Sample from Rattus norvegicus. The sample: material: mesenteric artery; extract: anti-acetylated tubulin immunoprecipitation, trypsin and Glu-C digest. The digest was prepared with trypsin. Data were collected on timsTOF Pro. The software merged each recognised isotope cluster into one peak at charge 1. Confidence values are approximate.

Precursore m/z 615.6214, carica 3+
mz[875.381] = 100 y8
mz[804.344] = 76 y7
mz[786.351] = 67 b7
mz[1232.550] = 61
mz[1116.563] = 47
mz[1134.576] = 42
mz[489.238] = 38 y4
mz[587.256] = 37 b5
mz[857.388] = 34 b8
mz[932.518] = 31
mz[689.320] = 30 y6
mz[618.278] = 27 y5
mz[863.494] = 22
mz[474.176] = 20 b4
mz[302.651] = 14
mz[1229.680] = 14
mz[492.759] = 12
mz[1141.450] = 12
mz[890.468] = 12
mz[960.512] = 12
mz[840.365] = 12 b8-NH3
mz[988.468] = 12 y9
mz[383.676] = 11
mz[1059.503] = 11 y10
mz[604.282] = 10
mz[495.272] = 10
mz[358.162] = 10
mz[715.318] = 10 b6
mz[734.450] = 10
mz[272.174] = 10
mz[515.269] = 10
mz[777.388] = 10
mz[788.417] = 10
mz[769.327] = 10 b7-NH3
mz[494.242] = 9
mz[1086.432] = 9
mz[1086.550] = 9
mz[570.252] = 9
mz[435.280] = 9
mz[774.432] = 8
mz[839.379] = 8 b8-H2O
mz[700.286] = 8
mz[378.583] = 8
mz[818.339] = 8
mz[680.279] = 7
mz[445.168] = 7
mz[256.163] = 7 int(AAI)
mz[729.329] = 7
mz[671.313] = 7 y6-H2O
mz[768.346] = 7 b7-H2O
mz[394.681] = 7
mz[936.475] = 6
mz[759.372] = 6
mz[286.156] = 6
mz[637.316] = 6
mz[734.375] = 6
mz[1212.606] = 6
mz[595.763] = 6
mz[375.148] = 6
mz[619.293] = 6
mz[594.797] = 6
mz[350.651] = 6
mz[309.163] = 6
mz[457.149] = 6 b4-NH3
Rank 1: QC(cam)ANLQAAIADAEQRGE (very high)
Error: -3.2 ppm
Measured neutral mass: 1843.842 Da